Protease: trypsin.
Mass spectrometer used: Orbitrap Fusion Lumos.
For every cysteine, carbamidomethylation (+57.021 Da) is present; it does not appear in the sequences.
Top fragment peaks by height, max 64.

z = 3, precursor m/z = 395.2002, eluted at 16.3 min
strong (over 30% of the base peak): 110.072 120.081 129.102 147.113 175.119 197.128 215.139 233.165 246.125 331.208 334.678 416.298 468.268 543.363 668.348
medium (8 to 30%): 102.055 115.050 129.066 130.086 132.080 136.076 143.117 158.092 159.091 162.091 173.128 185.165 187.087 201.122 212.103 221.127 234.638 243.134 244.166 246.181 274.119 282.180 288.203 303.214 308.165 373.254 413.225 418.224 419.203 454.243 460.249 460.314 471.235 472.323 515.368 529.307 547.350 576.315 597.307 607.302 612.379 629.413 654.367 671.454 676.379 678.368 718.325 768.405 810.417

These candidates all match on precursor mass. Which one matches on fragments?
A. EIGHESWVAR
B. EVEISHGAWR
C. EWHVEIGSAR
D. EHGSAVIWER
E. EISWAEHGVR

Answer: E, EISWAEHGVR. Looking at matched b and y ions, we get 3 for A, 1 for B, 1 for C, 1 for D and 9 for E.

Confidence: confident, 99%
Assignments:
102.055  a1
110.072  imm H
158.092  y1-NH3
159.091  imm W
175.119  y1
215.139  a2
234.638  y4 2+
243.134  b2
331.208  y3
334.678  y6 2+
419.203  y7-NH3 2+
468.268  y4
471.235  y8 2+
597.307  y5
668.348  y6